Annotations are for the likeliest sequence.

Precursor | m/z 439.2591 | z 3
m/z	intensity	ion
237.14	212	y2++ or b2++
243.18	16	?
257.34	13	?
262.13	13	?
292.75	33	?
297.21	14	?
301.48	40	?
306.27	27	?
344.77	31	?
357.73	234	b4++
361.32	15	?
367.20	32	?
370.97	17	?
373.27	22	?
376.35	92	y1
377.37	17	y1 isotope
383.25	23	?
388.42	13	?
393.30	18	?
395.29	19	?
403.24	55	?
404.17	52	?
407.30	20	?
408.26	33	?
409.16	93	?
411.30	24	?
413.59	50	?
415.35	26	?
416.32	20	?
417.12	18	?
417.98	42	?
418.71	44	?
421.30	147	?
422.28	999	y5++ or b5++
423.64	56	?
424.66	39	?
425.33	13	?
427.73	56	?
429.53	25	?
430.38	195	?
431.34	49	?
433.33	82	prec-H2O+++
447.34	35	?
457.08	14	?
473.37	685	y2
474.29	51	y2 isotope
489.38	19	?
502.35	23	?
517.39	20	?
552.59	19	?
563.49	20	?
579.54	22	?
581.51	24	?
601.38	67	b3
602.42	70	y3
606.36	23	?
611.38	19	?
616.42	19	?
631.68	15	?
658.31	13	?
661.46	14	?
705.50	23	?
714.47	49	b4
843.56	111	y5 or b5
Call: [+229.1629]-DQQLEPK[+229.1629]
Probability: 99%
Modifications: a TMT 6/10/11-plex tag on the N-terminus and a TMT 6/10/11-plex tag on K7 | Calculated mass: 1314.7549 Da | Error: +0.4 ppm | Organism: Homo sapiens | Order taken from the database: D1-Q3

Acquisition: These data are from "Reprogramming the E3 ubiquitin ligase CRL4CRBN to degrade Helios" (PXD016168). The analysed material came from Homo sapiens. Recorded for this sample: run type: fraction series; strain: Jurkat; material: cells; health: T-cell acute lymphoblastic leukemia cell line; time: 4 hours; tmt channels: vehicle (DMSO) x3, ALV1 1 µM, ALV2 1 µM; fraction: 20. The protease here was trypsin. Acquisition: CID on Orbitrap Fusion Lumos. Fragment m/z values are accurate only to about 0.5.